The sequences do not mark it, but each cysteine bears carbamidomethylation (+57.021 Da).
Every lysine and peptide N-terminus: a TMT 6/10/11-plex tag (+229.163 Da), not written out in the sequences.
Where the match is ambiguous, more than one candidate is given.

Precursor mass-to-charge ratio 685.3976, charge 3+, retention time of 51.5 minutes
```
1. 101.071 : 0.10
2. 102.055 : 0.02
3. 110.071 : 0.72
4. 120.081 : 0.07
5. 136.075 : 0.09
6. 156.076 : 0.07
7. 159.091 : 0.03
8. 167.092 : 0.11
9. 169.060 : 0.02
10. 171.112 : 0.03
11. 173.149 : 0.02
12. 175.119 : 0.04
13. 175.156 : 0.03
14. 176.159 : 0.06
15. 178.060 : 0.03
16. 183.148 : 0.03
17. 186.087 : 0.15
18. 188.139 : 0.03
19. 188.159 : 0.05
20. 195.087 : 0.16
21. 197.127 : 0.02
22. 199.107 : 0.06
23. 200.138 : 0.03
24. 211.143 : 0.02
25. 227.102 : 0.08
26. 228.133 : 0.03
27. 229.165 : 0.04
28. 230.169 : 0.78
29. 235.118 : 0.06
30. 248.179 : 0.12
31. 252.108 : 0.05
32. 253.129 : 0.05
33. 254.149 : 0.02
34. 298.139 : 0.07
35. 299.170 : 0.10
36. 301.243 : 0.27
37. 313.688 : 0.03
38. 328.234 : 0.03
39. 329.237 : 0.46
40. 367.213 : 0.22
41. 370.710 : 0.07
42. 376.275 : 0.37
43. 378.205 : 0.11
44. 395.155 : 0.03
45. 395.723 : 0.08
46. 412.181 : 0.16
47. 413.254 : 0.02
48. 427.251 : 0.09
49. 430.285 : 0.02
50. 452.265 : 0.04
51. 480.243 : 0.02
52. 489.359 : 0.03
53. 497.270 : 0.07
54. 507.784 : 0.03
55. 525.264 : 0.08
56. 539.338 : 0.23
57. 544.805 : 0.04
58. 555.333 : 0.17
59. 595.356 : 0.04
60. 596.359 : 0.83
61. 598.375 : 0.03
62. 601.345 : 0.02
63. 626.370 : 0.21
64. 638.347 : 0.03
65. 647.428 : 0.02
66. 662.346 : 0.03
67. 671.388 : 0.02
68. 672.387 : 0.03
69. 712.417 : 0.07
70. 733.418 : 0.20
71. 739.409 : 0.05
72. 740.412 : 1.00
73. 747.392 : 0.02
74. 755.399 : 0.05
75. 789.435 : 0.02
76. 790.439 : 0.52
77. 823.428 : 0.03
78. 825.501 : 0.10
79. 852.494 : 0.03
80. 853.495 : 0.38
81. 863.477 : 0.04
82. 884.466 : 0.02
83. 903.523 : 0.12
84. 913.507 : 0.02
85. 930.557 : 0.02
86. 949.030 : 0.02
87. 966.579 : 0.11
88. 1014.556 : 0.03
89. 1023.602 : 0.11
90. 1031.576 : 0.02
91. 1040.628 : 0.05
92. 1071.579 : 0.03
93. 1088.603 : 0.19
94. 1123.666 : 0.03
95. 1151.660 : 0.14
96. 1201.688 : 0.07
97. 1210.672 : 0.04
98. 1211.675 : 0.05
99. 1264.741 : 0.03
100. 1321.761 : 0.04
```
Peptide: VPEANILGQIGHGYK
How sure: firm, 99%
Modifications: only the fixed ones | Molecular formula: C88[13C]8H154N22[15N]2O25 | Monoisotopic mass: 2053.1726 Da | Error: -0.8 ppm | Intensity explained: 83% | Cleavages seen: 13 of 14 | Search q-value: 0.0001 | Source protein: Short/branched chain specific acyl-CoA dehydrogenase, mitochondrial (ACADSB, P45954) | Precursor neutral mass: 2053.171 Da | Order not shown by the fragments: P2-E3
Peak labels: 376.275 (y1), 539.338 (y2), 596.359 (y3), 733.418 (y4), 367.213 (y4^2+), 790.439 (y5), 395.723 (y5^2+), 903.523 (y6), 452.265 (y6^2+), 1031.576 (y7), 1088.603 (y8), 544.805 (y8^2+), 1201.688 (y9), 601.345 (y9^2+), 863.477 (y14^2+), 329.237 (b1), 555.333 (b3), 626.370 (b4), 740.412 (b5), 853.495 (b6), 966.579 (b7), 1023.602 (b8), 1151.660 (b9), 1264.741 (b10), 1321.761 (b11), 1014.556 (y7-17), 507.784 (y7-17^2+), 1071.579 (y8-17), 301.243 (a1), 598.375 (a4), 712.417 (a5), 825.501 (a6), 1123.666 (a9), 167.092 (int GH-28), 171.112 (int LG), 186.087 (int AN), 195.087 (int GH), 199.107 (int PE-28), 200.138 (int NI-28), 227.102 (int PE), 228.133 (int NI), 252.108 (int GHG), 298.139 (int PEA), 299.170 (int ANI), 412.181 (int PEAN), 525.264 (int PEANI), 638.347 (int PEANIL), 101.071 (imm(Q)), 102.055 (imm(E)), 110.071 (imm(H)), 136.075 (imm(Y)), 230.169 (cleaved tag)

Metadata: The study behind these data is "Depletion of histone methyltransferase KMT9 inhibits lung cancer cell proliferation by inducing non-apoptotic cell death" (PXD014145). The analysed material came from Homo sapiens. The proteins had been digested by trypsin. These are HCD spectra acquired on Q Exactive.